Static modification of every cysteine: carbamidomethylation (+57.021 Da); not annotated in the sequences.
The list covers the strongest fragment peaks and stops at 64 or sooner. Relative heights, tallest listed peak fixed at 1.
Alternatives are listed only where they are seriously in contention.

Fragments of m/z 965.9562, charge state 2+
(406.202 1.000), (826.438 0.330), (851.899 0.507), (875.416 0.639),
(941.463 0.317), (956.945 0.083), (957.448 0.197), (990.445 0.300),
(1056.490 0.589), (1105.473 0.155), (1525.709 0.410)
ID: [Gln->pyro-Glu]-QLM[Oxidation]RQIGDDVETNAGER (uncertain, 60%); something unlisted (uncertain, 40%)
Observed mass: 1929.898 Da
Identified fragments:
(406.202 1.000) ?, (826.438 0.330) b(7), (851.899 0.507) ?, (875.416 0.639) y(8),
(941.463 0.317) b(8), (956.945 0.083) p-H2O²⁺, (957.448 0.197) p-NH3²⁺, (990.445 0.300) y(9),
(1056.490 0.589) b(9), (1105.473 0.155) y(10), (1525.709 0.410) ?

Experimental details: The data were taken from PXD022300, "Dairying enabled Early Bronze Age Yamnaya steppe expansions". The sample: organism: Homo sapiens; material: dental calculus (ancient). Peptides were produced with trypsin as the protease. For these measurements the instrument was Q Exactive HF.